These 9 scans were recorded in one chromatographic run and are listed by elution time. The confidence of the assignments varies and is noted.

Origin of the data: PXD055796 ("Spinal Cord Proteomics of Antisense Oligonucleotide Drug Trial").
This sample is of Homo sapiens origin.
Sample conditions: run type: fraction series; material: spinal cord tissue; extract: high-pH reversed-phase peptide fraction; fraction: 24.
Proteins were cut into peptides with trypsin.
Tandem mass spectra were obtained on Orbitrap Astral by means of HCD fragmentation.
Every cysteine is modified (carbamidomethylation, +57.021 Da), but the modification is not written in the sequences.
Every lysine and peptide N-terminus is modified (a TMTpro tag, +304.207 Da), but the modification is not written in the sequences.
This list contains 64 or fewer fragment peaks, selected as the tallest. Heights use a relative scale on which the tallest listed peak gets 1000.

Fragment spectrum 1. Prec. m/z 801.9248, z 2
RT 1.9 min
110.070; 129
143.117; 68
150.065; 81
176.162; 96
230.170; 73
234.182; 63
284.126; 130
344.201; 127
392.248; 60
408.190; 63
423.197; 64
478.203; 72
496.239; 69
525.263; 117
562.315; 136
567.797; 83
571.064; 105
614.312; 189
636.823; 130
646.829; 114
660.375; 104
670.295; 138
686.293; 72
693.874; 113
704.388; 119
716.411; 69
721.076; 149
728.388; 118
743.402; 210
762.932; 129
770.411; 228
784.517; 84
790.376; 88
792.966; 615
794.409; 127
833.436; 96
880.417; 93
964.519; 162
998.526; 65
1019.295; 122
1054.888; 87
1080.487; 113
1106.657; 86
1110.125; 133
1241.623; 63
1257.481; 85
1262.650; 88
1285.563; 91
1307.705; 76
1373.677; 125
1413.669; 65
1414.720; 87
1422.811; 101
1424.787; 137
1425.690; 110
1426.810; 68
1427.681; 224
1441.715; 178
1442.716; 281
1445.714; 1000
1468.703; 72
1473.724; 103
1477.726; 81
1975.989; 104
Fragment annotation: {"614.312": "y7", "770.411": "y8 +R", "1241.623": "y13", "562.315": "b3 +GEA", "704.388": "b5 +AA", "833.436": "b6 +E", "636.823": "b10(2+)", "1414.720": "b12 +AA"}
Candidates:
  GEAAAERPGEAAVA (confidence 0.75)
  other (confidence 0.25)
Precursor neutral mass: 1601.835 Da

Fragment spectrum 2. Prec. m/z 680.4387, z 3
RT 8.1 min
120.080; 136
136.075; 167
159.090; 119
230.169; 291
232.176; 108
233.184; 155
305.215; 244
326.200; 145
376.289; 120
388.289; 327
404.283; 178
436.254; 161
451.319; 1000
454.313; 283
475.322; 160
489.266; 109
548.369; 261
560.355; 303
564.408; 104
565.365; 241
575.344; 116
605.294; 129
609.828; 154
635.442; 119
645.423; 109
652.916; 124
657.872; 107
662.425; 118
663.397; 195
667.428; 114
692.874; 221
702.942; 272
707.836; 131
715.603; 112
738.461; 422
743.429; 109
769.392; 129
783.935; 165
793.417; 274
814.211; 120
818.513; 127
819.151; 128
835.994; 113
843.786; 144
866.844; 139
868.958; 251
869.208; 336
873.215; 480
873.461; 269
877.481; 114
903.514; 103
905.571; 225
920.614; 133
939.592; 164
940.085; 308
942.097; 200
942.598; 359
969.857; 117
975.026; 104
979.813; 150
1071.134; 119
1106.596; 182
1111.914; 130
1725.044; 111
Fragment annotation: {"451.319": "y1 +K", "564.408": "y2 +L", "635.442": "y3 +A", "920.614": "y6 +LTA", "818.513": "y10(2+)", "404.283": "b1 +V", "475.322": "b2 +A", "454.313": "b3(2+) +K", "560.355": "b5(2+) +PD", "667.428": "b7(2+) +LT", "702.942": "b8(2+) +A", "738.461": "b9(2+) +A", "376.289": "a1", "305.215": "tag ion"}
Candidates:
  VAKPDLTAALK (confidence 0.99)
Monoisotopic mass: 2038.2972 Da; Cleavages seen: 8 of 10; Organism: Homo sapiens; Precursor neutral mass: 2038.294 Da

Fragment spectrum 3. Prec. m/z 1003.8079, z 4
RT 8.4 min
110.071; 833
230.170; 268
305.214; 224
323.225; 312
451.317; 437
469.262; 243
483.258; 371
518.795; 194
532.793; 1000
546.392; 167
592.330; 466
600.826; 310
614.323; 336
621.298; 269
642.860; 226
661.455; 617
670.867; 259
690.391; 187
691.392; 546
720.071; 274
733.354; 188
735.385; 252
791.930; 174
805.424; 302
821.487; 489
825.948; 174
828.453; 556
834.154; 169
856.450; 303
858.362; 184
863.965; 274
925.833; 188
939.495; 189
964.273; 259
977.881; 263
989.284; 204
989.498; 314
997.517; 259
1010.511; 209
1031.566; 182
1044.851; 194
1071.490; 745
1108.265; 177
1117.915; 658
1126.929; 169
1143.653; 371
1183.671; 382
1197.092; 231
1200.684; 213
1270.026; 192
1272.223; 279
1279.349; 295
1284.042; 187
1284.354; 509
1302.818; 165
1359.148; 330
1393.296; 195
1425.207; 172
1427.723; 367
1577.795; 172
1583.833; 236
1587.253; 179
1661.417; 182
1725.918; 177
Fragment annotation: {"451.317": "y1 +K", "661.455": "y3 +PI", "821.487": "y4 +C", "592.330": "y8(2+)", "642.860": "y9(2+) +T", "1725.918": "y13", "720.071": "y14(3+) +K", "691.392": "b4", "828.453": "b5 +H", "483.258": "b6(2+) +H", "532.793": "b7(2+) +V", "614.323": "b8(2+) +Y", "670.867": "b9(2+) +L", "735.385": "b10(2+) +E", "1143.653": "b15(2+)", "546.392": "y2-H2O", "805.424": "b12-H2O(2+)", "110.071": "imm(H)", "305.214": "tag ion"}
Candidates:
  ALSDHHVYLEGTLLKPNMVTPGHACPIK selected as M+1 (confidence 0.98)
Monoisotopic mass: 4010.2056 Da; Cleavages seen: 14 of 27; Organism: Homo sapiens; Precursor neutral mass: 4011.202 Da (M+1 peak)

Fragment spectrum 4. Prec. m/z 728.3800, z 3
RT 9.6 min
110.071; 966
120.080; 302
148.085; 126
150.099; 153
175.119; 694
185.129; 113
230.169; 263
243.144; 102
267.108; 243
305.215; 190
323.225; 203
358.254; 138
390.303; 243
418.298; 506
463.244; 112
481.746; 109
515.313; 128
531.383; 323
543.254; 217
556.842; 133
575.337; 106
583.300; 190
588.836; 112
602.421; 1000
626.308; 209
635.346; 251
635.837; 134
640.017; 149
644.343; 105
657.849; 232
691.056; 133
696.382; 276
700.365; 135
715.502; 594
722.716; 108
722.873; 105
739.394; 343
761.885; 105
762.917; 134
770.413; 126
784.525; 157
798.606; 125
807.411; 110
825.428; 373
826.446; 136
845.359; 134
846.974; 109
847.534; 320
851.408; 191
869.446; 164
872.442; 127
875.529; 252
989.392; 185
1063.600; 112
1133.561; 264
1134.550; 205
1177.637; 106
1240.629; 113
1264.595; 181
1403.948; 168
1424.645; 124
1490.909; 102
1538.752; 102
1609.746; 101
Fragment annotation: {"175.119": "y1 +R", "418.298": "b1 +I", "531.383": "b2 +L", "602.421": "b3 +A", "715.502": "b4 +L", "875.529": "b5 +C", "1063.600": "b7 +MG", "722.873": "b10(2+) +N(+0.98)HE", "770.413": "b11-H2O(2+)", "390.303": "a1", "847.534": "a5", "543.254": "internal-HELY", "110.071": "imm(H)", "305.215": "tag ion"}
Candidates:
  ILALCMGN(+0.98)HELYMRR selected as M+1 (confidence 0.75)
  ILALCMGNHELYMRR selected as M+2 (confidence 0.10)
A deamidated peptide is hard to tell from a heavier isotope of the unmodified one.
Precursor neutral mass: 2182.118 Da (M+1 peak)

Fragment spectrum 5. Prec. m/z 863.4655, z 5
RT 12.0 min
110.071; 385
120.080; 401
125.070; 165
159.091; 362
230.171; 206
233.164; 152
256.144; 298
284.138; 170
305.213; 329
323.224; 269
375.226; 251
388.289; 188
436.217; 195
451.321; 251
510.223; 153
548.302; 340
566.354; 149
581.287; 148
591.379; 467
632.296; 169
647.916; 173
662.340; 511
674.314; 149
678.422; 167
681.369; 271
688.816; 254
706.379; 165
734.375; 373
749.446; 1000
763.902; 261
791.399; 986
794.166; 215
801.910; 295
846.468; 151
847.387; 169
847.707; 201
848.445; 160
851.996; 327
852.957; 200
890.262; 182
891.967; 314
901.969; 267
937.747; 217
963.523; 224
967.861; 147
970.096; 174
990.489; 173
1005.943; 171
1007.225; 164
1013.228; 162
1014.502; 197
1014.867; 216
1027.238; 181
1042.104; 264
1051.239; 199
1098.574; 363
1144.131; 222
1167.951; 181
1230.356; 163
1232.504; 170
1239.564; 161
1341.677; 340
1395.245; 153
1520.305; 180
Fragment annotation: {"451.321": "y1 +K", "749.446": "y4 +PSN", "375.226": "y4(2+)", "591.379": "y5(2+) +K", "647.916": "y6(2+) +L", "1042.104": "y14(2+)", "1027.238": "y23(3+)", "548.302": "b2 +EN", "734.375": "b3 +W", "791.399": "b4 +G", "706.379": "a3", "110.071": "imm(H)", "120.080": "imm(F)", "159.091": "imm(W)", "305.213": "tag ion"}
Candidates:
  ENWGPWSAGGSRQVQFHQ(+0.98)GFGDLAVLKPSNK selected as M+2 (confidence 0.40)
  ENWGPWSAGGSRQVQFHQGFGDLAVLKPSNK selected as M+3 (confidence 0.30)
  ENWGPWSAGGSRQVQ(+0.98)FHQGFGDLAVLKPSNK selected as M+2 (confidence 0.10)
  ENWGPWSAGGSRQ(+0.98)VQFHQGFGDLAVLKPSNK selected as M+2 (confidence 0.10)
A deamidated peptide is hard to tell from a heavier isotope of the unmodified one.
Organism: Homo sapiens; Precursor neutral mass: 4312.291 Da (M+2 peak)

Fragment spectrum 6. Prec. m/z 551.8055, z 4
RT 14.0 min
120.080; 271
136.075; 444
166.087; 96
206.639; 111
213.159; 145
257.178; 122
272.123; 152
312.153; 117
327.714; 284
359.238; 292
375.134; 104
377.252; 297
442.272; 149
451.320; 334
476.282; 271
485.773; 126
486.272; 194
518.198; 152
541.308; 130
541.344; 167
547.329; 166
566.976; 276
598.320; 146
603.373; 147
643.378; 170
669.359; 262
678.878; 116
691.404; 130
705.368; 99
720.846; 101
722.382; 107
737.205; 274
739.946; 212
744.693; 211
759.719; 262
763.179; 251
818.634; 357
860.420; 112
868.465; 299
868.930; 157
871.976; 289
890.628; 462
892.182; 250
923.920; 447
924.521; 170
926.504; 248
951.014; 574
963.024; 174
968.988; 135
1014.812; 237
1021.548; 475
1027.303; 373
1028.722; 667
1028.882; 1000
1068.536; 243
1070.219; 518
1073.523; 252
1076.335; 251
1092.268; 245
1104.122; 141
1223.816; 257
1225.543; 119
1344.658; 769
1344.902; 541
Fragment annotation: {"359.238": "y3 +ALR", "722.382": "y6 +YAE", "1225.543": "y11", "442.272": "b1 +H", "541.344": "b2 +V", "327.714": "b3(2+) +L", "377.252": "b4(2+) +V", "541.308": "y5-H2O", "705.368": "y6-NH3", "860.420": "y8-H2O", "136.075": "imm(Y)"}
Candidates:
  HVLVILTDMS(-18.01)SYAEALR (confidence 0.15)
  HVLVILTDMSS(-18.01)YAEALR (confidence 0.15)
  HVLVILTDMSSYAE(-18.01)ALR (confidence 0.05)
  other (confidence 0.65)
Positional isomers that this scan does not fully resolve.
Precursor neutral mass: 2203.193 Da

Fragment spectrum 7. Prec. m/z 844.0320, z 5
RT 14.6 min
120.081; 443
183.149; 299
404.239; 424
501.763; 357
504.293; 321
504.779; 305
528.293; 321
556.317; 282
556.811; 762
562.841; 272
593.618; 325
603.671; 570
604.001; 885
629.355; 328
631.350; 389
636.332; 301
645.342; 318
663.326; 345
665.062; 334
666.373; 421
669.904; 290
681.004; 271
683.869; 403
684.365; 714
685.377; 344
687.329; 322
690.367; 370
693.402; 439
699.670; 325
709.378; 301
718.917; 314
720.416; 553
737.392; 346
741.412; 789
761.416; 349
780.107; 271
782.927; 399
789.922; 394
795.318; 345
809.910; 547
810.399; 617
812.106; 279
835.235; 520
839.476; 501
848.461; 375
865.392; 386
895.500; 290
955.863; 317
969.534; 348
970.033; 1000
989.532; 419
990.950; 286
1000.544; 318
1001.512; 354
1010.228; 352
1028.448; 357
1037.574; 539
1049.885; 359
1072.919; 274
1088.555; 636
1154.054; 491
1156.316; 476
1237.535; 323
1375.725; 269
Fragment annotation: {"663.326": "y6", "1001.512": "y9 +PLQ", "1088.555": "y10 +S", "556.317": "b7(2+)", "684.365": "b9(2+) +QQ", "848.461": "b12(2+) +LTN", "969.534": "b14(2+) +LQ(+0.98)", "782.927": "b11-NH3(2+)", "120.081": "imm(F)"}
Candidates:
  QTIAHQQQQLTNLQ(+0.98)MAAVTMGFGDPLSPLQSMAAQR (confidence 0.20)
  QTIAHQQQQLTNLQMAAVTMGFGDPLSPLQSMAAQR selected as M+1 (confidence 0.20)
  QTIAHQQQQLTN(+0.98)LQMAAVTMGFGDPLSPLQSMAAQR (confidence 0.10)
  other (confidence 0.50)
A deamidated peptide is hard to tell from a heavier isotope of the unmodified one.
Precursor neutral mass: 4215.124 Da

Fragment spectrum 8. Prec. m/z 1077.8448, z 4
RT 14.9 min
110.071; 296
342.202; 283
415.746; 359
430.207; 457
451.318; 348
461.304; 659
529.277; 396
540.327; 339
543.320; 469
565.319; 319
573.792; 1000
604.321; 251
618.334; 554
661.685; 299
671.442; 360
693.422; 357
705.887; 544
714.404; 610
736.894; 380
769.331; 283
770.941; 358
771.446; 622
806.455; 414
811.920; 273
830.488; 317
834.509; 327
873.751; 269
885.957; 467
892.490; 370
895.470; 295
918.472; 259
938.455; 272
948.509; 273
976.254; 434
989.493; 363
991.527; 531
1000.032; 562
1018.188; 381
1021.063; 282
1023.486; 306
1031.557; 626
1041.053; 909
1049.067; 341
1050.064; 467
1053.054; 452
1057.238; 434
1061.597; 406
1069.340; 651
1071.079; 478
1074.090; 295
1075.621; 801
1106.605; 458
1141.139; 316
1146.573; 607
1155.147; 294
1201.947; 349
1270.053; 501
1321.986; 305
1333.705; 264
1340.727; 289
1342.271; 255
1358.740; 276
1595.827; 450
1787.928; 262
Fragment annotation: {"451.318": "y1 +K", "693.422": "y4 +AGN", "830.488": "y5 +H", "415.746": "y5(2+)", "1031.557": "y8 +GGS", "1146.573": "y9 +N(+0.98)", "573.792": "y9(2+)", "1358.740": "y11 +VI", "736.894": "y12(2+) +N", "1787.928": "y15 +PAF", "1155.147": "y20(2+)", "461.304": "b2 +GV", "671.442": "b4 +PL", "834.509": "b5 +Y", "1049.067": "b17(2+)", "1340.727": "y11-H2O", "885.957": "y15-NH3(2+)", "342.202": "internal-EVI", "430.207": "internal-PAFN", "529.277": "internal-PAFNV", "110.071": "imm(H)"}
Candidates:
  GVPLYRHIADLAGNSEVILPVPAFNVIN(+0.98)GGSHAGNK selected as M+2 (confidence 0.90)
Monoisotopic mass: 4305.3519 Da; Cleavages seen: 13 of 35; Organism: Homo sapiens; Precursor neutral mass: 4307.350 Da (M+2 peak)

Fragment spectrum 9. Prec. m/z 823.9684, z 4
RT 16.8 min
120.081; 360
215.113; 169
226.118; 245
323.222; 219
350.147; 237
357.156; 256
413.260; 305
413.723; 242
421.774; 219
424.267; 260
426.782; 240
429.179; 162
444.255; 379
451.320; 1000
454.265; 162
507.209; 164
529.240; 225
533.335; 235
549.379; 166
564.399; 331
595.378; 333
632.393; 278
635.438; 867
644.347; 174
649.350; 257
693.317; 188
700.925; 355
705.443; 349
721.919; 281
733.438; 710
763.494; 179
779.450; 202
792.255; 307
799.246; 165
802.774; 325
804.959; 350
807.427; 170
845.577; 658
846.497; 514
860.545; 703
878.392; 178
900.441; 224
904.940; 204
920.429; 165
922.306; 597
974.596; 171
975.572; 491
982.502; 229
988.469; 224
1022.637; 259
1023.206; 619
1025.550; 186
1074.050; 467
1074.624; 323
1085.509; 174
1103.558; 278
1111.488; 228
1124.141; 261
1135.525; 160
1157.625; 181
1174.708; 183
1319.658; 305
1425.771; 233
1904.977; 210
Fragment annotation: {"451.320": "y1 +K", "564.399": "y2 +L", "635.438": "y3 +A", "763.494": "y4 +Q", "860.545": "y5 +P", "974.596": "y6 +N", "533.335": "b2 +ID", "733.438": "b4 +SI", "975.572": "b6 +LE", "1074.624": "b7 +V", "779.450": "y11-NH3(2+)", "705.443": "a4"}
Candidates:
  IDSILEVVQ(+0.98)TGRTCILDVNPQALK selected as M+1 (confidence 0.65)
  IDSILEVVQTGRTCILDVNPQALK selected as M+2 (confidence 0.15)
  IDSILEVVQTGRTCILDVN(+0.98)PQALK selected as M+1 (confidence 0.05)
A deamidated peptide is hard to tell from a heavier isotope of the unmodified one.
Organism: Homo sapiens; Precursor neutral mass: 3291.844 Da (M+1 peak)